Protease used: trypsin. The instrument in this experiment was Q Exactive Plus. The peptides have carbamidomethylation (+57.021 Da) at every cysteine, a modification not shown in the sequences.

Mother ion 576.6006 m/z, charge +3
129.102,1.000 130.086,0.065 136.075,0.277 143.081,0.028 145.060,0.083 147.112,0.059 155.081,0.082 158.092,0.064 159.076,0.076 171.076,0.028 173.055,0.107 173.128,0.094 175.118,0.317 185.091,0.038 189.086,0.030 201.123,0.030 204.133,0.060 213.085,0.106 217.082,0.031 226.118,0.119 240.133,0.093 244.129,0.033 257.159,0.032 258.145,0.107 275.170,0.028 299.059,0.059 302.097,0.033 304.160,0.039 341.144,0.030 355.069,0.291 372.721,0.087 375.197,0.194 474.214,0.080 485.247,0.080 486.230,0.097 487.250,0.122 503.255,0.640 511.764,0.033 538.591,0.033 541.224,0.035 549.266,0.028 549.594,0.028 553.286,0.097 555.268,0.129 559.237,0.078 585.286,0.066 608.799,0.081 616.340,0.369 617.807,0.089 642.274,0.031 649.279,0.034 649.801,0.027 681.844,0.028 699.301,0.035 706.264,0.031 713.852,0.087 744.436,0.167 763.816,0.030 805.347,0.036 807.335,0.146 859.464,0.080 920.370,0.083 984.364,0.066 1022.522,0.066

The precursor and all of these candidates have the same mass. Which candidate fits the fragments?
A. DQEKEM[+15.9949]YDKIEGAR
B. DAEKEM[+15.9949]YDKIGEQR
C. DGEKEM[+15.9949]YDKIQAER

C

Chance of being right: 99%
Fragment annotation: 175.118 [y1], 304.160 [y2], 375.197 [y3], 503.255 [y4], 616.340 [y5], 744.436 [y6], 372.721 [y6++], 859.464 [y7], 1022.522 [y8], 511.764 [y8++], 585.286 [y9++], 649.801 [y10++], 713.852 [y11++], 173.055 [b2], 302.097 [b3], 559.237 [b5], 706.264 [b6], 984.364 [b8], 158.092 [y1-NH3], 485.247 [y4-H2O], 486.230 [y4-NH3], 553.286 [y9-CH4SO++], 617.807 [y10-CH4SO++], 541.224 [b5-H2O], 642.274 [b6-CH4SO], 145.060 [a2], 555.268 [p-CH4SO+++], 240.133 [EK-H2O internal], 244.129 [DK internal], 258.145 [EK internal], 136.075 [immonium Y]